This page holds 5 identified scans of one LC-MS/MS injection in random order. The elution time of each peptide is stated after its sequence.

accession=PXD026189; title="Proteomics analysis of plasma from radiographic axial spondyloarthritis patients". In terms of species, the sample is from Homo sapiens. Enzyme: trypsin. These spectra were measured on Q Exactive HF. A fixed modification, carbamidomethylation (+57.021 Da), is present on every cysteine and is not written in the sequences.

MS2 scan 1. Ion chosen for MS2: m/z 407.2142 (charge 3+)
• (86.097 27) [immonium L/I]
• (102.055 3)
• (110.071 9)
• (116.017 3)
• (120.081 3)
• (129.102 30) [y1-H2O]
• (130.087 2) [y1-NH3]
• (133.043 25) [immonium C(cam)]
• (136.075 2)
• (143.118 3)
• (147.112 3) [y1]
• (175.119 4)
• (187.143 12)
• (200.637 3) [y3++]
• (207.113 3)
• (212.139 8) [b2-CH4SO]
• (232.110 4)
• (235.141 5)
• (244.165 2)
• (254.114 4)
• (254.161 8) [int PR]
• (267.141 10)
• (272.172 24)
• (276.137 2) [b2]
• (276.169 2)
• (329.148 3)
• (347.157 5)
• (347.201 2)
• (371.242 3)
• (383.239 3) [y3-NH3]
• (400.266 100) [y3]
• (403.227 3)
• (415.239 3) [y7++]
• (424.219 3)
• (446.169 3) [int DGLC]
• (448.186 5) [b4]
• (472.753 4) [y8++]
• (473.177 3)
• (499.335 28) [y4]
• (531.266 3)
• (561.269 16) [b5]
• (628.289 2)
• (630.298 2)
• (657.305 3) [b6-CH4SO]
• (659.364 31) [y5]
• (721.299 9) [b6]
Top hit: M[Oxidation]KDGLCVPRK
Confidence in the match: very high
Eluted at 12.7 min

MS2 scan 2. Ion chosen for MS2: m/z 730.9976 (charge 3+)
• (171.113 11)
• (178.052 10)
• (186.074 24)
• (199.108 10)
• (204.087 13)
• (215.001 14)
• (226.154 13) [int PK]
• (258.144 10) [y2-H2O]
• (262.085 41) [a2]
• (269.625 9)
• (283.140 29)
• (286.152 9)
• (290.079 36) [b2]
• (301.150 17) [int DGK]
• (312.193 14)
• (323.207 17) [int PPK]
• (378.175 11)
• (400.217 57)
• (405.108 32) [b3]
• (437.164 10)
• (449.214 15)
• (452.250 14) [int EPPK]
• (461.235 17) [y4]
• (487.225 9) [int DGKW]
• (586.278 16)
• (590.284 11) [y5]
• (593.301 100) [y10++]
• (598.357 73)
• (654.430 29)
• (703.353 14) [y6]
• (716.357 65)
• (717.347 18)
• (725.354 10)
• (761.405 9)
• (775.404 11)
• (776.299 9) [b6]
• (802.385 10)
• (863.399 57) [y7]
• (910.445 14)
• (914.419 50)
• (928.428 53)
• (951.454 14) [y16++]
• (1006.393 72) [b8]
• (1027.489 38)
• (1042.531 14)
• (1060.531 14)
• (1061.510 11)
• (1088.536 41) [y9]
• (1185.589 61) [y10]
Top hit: CEDGKWTEPPKCIEGQEK
Confidence in the match: very high
Eluted at 29.0 min

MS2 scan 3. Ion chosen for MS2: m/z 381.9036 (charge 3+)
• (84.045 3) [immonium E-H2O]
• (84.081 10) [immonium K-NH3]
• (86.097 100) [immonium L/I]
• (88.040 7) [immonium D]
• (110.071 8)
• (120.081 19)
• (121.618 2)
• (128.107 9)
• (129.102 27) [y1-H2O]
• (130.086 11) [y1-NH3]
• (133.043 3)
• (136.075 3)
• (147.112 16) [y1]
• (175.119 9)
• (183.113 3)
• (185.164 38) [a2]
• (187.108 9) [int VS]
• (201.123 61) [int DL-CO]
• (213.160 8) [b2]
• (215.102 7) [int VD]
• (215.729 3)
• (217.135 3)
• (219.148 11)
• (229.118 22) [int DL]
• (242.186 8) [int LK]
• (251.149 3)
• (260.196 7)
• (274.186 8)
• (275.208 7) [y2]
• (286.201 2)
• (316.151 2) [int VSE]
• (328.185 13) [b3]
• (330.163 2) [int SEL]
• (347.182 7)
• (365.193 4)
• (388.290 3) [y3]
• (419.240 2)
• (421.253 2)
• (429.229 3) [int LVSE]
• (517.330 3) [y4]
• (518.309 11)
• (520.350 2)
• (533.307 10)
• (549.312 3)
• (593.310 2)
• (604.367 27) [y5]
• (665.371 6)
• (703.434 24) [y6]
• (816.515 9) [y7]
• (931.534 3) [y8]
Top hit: IVDLVSELKK
Confidence in the match: very high
Eluted at 50.7 min

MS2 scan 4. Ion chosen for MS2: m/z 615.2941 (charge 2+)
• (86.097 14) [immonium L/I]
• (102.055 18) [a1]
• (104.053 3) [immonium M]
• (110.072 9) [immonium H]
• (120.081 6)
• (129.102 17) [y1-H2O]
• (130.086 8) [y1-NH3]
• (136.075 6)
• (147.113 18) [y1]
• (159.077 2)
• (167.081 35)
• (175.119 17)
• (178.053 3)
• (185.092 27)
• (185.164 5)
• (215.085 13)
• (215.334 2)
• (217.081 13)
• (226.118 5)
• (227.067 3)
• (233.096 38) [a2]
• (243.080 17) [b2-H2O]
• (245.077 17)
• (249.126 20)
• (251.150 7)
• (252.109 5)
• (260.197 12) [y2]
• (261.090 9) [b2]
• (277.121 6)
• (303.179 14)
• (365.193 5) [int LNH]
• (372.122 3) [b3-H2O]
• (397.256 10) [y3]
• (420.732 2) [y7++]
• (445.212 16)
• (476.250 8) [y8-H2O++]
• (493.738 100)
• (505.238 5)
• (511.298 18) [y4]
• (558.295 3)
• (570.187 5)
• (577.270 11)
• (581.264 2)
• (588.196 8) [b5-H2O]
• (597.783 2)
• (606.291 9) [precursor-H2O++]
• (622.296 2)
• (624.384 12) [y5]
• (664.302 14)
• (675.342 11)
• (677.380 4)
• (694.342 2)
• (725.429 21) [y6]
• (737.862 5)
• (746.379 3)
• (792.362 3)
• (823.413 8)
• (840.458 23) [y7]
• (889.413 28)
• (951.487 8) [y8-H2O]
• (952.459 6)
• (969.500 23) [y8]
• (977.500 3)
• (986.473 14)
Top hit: EMEDTLNHLK
Confidence in the match: very high
Eluted at 33.5 min

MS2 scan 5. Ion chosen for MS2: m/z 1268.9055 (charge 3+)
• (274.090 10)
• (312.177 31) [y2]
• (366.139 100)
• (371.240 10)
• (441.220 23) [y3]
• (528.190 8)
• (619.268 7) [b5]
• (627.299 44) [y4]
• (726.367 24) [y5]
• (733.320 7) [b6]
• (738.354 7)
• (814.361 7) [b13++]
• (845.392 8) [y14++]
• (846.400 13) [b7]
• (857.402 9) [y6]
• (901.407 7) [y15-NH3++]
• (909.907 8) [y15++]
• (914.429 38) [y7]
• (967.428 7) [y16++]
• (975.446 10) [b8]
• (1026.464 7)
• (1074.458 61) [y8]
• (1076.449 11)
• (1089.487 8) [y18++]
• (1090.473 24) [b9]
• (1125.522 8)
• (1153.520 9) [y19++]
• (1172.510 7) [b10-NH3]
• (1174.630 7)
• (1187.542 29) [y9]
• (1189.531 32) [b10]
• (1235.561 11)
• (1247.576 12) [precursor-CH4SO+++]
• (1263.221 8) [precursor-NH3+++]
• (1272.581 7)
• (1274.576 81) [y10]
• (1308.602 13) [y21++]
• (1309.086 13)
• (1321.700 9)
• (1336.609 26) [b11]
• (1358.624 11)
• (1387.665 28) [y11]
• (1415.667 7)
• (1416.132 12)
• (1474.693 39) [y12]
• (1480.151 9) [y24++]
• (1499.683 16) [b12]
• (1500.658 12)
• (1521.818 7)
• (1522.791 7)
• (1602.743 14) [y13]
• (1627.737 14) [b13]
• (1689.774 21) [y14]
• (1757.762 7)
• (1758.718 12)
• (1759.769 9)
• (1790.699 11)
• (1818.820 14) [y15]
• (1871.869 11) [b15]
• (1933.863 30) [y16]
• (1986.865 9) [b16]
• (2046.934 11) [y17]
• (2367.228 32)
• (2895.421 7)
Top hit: VKDM[Oxidation]ENLEDVFYQMIDESQSLSLCGMVWEHR
Confidence in the match: very high
Eluted at 88.8 min